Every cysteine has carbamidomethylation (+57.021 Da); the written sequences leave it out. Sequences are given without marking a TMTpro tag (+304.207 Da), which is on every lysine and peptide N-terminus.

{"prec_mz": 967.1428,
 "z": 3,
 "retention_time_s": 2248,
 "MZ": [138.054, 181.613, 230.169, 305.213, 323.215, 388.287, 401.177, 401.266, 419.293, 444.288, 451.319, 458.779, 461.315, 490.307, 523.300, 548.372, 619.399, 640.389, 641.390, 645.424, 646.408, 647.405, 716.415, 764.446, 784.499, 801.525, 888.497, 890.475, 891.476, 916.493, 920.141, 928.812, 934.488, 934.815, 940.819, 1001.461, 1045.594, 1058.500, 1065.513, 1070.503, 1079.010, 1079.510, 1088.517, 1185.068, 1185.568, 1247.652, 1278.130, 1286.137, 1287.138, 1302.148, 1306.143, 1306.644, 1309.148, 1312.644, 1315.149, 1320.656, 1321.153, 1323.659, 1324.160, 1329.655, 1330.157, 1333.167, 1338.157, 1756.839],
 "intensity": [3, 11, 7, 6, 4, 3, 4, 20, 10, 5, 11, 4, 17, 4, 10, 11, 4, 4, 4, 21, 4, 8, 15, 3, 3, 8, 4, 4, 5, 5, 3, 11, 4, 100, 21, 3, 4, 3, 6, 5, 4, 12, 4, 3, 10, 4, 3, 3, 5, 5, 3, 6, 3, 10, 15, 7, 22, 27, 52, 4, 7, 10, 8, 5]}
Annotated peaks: y1 = 451.32, y2 = 548.37, y3 = 645.42, y3^2+ = 323.22, y4 = 801.53, y4^2+ = 401.27, y5^2+ = 458.78, y6 = 1045.59, y6^2+ = 523.30, y8 = 1247.65, b1 = 461.32, y4-NH3 = 784.50, b3-H3PO4 = 716.42, b5-H3PO4 = 916.49, b13-H3PO4 = 1756.84, b16-H3PO4^2+ = 1079.01, a2 = 619.40, p-H3PO4^3+ = 934.49, int. EDR = 401.18, cleaved tag = 305.21
Putative peptide: RWS(ph)AEVTSSTYSDEDRPPK (0.75); alternatively RWSAEVTSS(ph)TYSDEDRPPK (0.05); alternatively RWSAEVTS(ph)STYSDEDRPPK (0.05); alternatively RWSAEVT(ph)SSTYSDEDRPPK (0.05)
Species: Homo sapiens; Observed mass: 2898.407 Da

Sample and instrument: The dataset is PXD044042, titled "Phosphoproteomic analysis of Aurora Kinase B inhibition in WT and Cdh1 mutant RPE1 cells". Organism(s): Homo sapiens. Digestion protease: trypsin. Spectra were recorded on Orbitrap Eclipse using HCD fragmentation.